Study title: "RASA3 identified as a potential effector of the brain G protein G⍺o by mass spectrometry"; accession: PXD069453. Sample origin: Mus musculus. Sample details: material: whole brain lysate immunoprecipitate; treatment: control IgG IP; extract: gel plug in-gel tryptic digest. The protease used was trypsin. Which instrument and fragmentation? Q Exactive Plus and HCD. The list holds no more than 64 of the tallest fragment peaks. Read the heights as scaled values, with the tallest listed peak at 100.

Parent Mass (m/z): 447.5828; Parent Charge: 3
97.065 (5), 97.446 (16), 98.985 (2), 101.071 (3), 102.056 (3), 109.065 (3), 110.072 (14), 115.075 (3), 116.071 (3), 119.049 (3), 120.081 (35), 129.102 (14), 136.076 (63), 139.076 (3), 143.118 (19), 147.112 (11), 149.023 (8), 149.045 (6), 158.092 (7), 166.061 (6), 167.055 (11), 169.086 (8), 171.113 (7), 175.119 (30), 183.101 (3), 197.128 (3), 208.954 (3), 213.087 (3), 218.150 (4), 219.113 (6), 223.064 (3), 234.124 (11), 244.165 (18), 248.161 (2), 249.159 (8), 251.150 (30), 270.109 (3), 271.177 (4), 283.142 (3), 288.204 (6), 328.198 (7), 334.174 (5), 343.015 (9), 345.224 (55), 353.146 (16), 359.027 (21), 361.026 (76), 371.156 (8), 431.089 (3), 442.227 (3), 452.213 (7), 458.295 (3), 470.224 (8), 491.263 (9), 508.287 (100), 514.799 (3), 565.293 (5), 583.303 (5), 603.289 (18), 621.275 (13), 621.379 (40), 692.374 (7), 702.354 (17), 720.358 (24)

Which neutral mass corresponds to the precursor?
The calculation (m/z − 1.00728) × 3 returns 1339.727 Da.

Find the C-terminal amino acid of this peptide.
R, that is, arginine.

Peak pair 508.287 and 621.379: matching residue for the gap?
The peaks are 113.092 apart, matching leucine or isoleucine (L/I) with residue mass 113.084.

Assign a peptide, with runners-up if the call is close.
- LHPDGTVLYGLR (secure)

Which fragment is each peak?
* 110.07 = imm(H)
* 136.08 = imm(Y)
* 143.12 = internal-GL-CO
* 158.09 = y1-NH3
* 171.11 = internal-GL
* 175.12 = y1
* 213.09 = internal-PD
* 251.15 = b2
* 270.11 = internal-PDG
* 271.18 = y2-NH3
* 288.20 = y2
* 328.20 = y3-NH3
* 334.17 = internal-LYG
* 345.22 = y3
* 371.16 = internal-PDGT
* 470.22 = internal-PDGTV
* 491.26 = y4-NH3
* 508.29 = y4
* 603.29 = b6-H2O
* 621.38 = y5
* 692.37 = a7
* 702.35 = b7-H2O
* 720.36 = b7